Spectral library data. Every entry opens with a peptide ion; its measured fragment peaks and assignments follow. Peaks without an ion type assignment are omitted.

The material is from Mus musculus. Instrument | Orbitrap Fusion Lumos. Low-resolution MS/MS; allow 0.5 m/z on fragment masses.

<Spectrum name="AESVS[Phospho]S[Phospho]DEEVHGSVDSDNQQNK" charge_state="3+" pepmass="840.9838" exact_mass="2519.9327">
<mzs>129.13 173.08 201.05 243.07 261.16 270.12 288.11 371.14 372.17 389.08 500.25 614.24 631.25 664.97 712.47 746.35 779.32 833.29 834.30 948.40 1018.89 1047.52 1134.56 1174.43 1191.44 1192.43 1328.50</mzs>
<intensities>44.1 87.6 100.0 17.5 50.0 48.6 44.4 17.7 25.7 19.0 18.6 20.3 32.7 58.4 16.0 15.9 14.6 32.2 13.7 44.1 16.4 16.1 19.8 14.0 57.3 38.5 29.1</intensities>
<ion>"y1-H2O" "a2" "b2" "y2-H2O" "y2" "b3-H2O" "b3" "y3-H2O" "y3-NH3" "y3" "y4-NH3" "y5-NH3" "y5" "y12++" "y18+++" "y6" "y14++" "y7" "y7 isotope" "y8" "y18-H3PO4++" "y9" "y10" "y11-NH3" "y11" "y11 isotope" "y12"</ion>
</Spectrum>
Conf.: high

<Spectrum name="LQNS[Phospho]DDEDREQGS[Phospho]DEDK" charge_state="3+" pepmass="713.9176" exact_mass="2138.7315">
<mzs>129.08 147.16 242.13 262.05 373.15 391.24 575.26 632.30 645.49 760.23 893.09</mzs>
<intensities>88.0 66.1 77.7 100.0 78.0 66.6 82.8 78.6 73.8 49.2 49.5</intensities>
<ion>"y1-H2O" "y1" "b2" "y2" "y3-H2O" "y3" "y5-H3PO4" "y6-H3PO4" "y11-H3PO4++" "y7-H3PO4 or y13-H3PO4++" "y14++"</ion>
</Spectrum>
Conf.: very high